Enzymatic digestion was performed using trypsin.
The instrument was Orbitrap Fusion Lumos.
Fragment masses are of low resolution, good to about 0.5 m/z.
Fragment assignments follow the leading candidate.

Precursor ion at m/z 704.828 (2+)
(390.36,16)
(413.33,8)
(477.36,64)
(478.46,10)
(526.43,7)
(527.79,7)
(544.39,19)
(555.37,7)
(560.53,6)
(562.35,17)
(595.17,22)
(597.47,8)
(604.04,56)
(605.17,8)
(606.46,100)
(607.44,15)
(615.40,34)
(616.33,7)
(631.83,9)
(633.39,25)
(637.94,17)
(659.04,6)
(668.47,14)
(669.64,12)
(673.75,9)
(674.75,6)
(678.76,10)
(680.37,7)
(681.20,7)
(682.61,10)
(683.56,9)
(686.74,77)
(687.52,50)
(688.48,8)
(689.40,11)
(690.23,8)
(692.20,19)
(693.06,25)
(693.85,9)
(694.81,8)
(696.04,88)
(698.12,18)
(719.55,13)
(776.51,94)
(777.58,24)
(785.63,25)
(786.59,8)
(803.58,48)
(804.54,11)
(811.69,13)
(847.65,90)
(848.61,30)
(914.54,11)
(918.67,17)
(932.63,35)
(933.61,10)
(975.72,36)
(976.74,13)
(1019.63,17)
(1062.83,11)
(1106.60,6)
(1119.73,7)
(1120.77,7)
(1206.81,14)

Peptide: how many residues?
The peptide has 15 residues.

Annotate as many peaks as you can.
390.36 -> y3+, 477.36 -> y4+, 478.46 -> y4+ iso1, 544.39 -> b7-H2O+, 560.53 -> y12++, 562.35 -> b7+, 604.04 -> y13++, 606.46 -> y5+, 607.44 -> y5+ iso1, 615.40 -> b8-H2O+, 616.33 -> b8-H2O+ iso1, 633.39 -> b8+, 696.04 -> parent-H2O++, 776.51 -> y7+, 777.58 -> y7+ iso1, 785.63 -> b10-H2O+, 786.59 -> b10-H2O+ iso1, 803.58 -> b10+, 804.54 -> b10+ iso1, 847.65 -> y8+, 848.61 -> y8+ iso1, 914.54 -> b11-H2O+, 918.67 -> y9+, 932.63 -> b11+, 933.61 -> b11+ iso1, 975.72 -> y10+, 976.74 -> y10+ iso1, 1019.63 -> b12+, 1106.60 -> b13+, 1119.73 -> y12+, 1206.81 -> y13+

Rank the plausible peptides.
- AMSGSGAAAVESSQR	0.99

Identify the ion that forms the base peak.
m/z: 606.46 | Ion: y5+ | Description: the last 5 residues (ESSQR), charge 1+

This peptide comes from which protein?
L-ascorbate peroxidase (SELMODRAFT_157825, D8SS55), residues 56 to 70; the same sequence is also encoded elsewhere (other genes: 1).